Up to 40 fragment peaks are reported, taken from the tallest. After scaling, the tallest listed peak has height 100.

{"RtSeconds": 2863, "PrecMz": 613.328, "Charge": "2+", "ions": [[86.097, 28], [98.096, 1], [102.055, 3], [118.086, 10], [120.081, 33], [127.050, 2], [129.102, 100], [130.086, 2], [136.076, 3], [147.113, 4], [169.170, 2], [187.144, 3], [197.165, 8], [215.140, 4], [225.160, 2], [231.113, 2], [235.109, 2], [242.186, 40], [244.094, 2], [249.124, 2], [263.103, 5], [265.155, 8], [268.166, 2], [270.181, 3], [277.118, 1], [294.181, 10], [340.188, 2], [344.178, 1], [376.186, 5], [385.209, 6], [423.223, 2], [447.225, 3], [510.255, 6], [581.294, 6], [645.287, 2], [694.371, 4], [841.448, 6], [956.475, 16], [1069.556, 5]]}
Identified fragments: y1 = 147.11 | y2 = 294.18 | y3 = 423.22 | y4 = 510.26 | y5 = 581.29 | y6 = 694.37 | y7 = 841.45 | y8 = 956.48 | y9 = 1069.56 | b2 = 270.18 | b3 = 385.21 | y1-NH3 = 130.09 | a1 = 129.10 | a2 = 242.19 | internal-DF-CO = 235.11 | internal-EF-CO = 249.12 | internal-DF = 263.10 | internal-EF = 277.12 | internal-IDF = 376.19 | internal-DFLA = 447.23 | imm. L/I = 86.10 | imm. E = 102.06 | imm. F = 120.08
Candidates, best first:
  [Carbamidomethyl]-VIDFLASEFK | 90%
PTMs: carbamidomethylation on the N-terminus; Elemental formula: C58H88N12O17; Calculated monoisotopic mass: 1224.6390 Da; Intensity explained: 84%; Bonds covered: 9 of 9; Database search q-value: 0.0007; Measured neutral mass: 1224.641 Da; Order not fixed by the main ion series: none

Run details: Sample conditions: organism: Helicobacter pylori. Proteins were digested with trypsin.